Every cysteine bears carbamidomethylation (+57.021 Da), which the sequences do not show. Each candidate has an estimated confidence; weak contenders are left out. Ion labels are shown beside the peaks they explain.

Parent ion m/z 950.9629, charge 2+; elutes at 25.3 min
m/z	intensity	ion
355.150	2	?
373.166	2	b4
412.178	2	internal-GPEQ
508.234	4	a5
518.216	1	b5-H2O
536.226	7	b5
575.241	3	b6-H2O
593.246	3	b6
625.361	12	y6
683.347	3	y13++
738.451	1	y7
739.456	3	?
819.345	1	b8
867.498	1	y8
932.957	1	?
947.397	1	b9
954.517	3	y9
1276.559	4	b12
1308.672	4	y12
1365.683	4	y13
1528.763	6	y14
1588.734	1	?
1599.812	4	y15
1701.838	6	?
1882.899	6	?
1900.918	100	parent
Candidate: EATAYGPEQSELPVNPAK
ID confidence: 99%
Lower-ranked matches: none
Formula: C83H129N21O30 | Calculated mass: 1899.9214 Da | Matched intensity: 90% | Backbone bonds with an ion: 9 of 17 | Species: Periconia digitata

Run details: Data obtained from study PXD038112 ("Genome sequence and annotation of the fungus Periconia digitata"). Biological source: Periconia digitata. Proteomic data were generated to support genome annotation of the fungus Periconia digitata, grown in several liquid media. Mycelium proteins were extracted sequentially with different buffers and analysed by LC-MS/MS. Recorded for this sample: strain: Y3 (CNCM I-4278); material: mycelium. Proteolysis was carried out with trypsin. MS instrument: timsTOF Pro.